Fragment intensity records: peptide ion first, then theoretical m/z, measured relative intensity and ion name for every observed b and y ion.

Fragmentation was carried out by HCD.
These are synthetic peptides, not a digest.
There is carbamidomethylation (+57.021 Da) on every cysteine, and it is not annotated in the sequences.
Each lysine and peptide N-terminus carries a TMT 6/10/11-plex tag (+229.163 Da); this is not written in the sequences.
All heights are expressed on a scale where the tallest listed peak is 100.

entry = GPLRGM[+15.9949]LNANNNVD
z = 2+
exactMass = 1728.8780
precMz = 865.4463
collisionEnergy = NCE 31
mz,Relative intensity,label
233.113,3.37,y2
287.192,10.11,b1
347.156,2.25,y3
461.199,2.25,y4
485.789,2.25,b7²⁺
497.328,4.50,b3
542.810,6.74,b8²⁺
575.242,1.12,y5
578.329,2.25,b9²⁺
635.350,10.11,b10²⁺
646.279,1.12,y6
653.430,6.74,b4
692.372,24.72,b11²⁺
749.393,100.00,b12²⁺
798.928,74.17,b13²⁺
970.571,2.25,b7
1084.614,2.25,b8
1155.651,2.25,b9
1233.564,1.12,y11
1269.693,3.37,b10
1383.736,2.25,b11
1443.701,2.25,y13

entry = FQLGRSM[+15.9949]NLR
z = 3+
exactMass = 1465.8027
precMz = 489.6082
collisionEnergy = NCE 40
mz,Relative intensity,label
175.119,81.98,y1
288.203,11.00,y2
377.239,50.98,b1
402.246,30.00,y3
416.256,21.00,b5²⁺
459.772,8.00,b6²⁺
505.297,100.00,b2
533.289,3.00,b7²⁺
590.311,6.00,b8²⁺
618.381,21.00,b3
636.313,3.00,y5
675.403,30.00,b4
962.520,1.00,y8
1090.579,4.00,y9

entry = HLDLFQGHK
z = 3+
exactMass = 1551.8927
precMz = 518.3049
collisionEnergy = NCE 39
mz,Relative intensity,label
257.171,39.99,y2²⁺
285.682,13.00,y3²⁺
298.174,62.99,b3²⁺
354.716,16.00,b4²⁺
367.229,26.00,b1
376.276,73.00,y1
423.245,4.00,y5²⁺
428.250,3.00,b5²⁺
480.313,10.00,b2
513.335,31.01,y2
570.356,50.00,y3
595.340,100.00,b3
698.415,18.99,y4
708.424,42.99,b4
845.483,4.00,y5
855.493,13.00,b5
983.551,6.00,b6
1040.573,5.00,b7